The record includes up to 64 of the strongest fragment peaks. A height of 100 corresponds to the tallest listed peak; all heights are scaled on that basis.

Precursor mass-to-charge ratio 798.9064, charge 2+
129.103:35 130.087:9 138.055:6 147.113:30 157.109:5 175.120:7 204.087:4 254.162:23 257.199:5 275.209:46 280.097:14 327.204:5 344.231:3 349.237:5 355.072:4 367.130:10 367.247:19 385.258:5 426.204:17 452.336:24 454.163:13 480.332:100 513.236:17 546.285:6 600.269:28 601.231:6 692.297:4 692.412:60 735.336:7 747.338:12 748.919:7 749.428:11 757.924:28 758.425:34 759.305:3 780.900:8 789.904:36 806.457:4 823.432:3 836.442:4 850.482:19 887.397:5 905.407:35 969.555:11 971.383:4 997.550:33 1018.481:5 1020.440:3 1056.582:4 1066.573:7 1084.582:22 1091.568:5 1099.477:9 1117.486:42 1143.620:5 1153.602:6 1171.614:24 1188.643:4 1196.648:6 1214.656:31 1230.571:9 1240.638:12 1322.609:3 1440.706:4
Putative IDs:
#1 RPLLPDGTFSSC[+47.9847]KK 0.90
Elemental formula: C68H113N19O23S; Calculated mass: 1595.7977 Da; Explained intensity: 78%; Bond coverage: 13 of 13; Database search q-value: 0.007; Protein's organism: Homo sapiens; Order not shown by the fragments: none
Ion assignments:
- 147.113: y1
- 275.209: y2
- 426.204: y3
- 513.236: y4
- 600.269: y5
- 747.338: y6
- 905.407: y8
- 1020.440: y9
- 1117.486: y10
- 1230.571: y11
- 1440.706: y13
- 254.162: b2
- 367.247: b3
- 480.332: b4
- 692.412: b6
- 749.428: b7
- 850.482: b8
- 997.550: b9
- 1084.582: b10
- 1171.614: b11
- 1322.609: b12
- 129.103: y1-18
- 130.087: y1-17
- 257.199: y2-18
- 887.397: y8-18
- 1099.477: y10-18
- 349.237: b3-18
- 1066.573: b10-18
- 1153.602: b11-18
- 452.336: a4
- 969.555: a9
- 1056.582: a10
- 1143.620: a11
- 789.904: prec-18(2+)
- 280.097: int C[+47.9847]K
- 367.130: int SC[+47.9847]K
- 454.163: int SSC[+47.9847]K

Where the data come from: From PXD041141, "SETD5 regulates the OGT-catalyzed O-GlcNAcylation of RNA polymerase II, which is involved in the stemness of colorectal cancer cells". organism=Homo sapiens. Conditions of this sample: strain: HEK293T; material: cells, anti-FLAG immunoprecipitate (SETD5 gel band); genotype: Flag-SETD5 and OGT overexpression; treatment: Thiamet-G (OGA inhibitor); extract: anti-FLAG immunoprecipitation, in-gel tryptic digest. The peptides come from proteins digested with trypsin. Instrument: Orbitrap Fusion Lumos (fragmentation by HCD).